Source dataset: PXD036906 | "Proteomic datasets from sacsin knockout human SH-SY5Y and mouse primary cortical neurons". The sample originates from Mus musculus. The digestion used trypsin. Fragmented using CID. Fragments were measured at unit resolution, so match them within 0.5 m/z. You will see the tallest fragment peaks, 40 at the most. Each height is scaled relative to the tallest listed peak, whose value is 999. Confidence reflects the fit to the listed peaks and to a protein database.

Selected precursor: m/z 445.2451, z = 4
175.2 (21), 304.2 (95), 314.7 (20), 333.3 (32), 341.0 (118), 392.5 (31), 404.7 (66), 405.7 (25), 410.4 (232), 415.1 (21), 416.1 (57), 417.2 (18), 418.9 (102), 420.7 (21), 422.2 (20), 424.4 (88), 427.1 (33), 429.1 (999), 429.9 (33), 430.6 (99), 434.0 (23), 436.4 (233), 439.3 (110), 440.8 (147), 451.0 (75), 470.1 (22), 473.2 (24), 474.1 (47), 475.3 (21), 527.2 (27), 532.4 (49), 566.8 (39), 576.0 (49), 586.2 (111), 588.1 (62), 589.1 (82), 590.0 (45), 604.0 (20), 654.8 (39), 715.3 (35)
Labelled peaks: 175.2 -> y1, 333.3 -> y3, 440.8 -> precursor-H2O^4+, 470.1 -> y4, 527.2 -> y5, 576.0 -> b6^2+, 715.3 -> y7
Candidates, best first: {"(+229.16)-TK(+229.16)PDYSTGHSAR": 0.99}
Mods: a TMT 6/10/11-plex tag on the N-terminus and a TMT 6/10/11-plex tag on K2 | Precursor error: -0.6 ppm | Matched intensity: 10% | Backbone bonds with an ion: 6 of 11 | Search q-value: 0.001 | Protein match: Ryanodine receptor 2 (Ryr2, E9Q401) | Precursor neutral mass: 1776.951 Da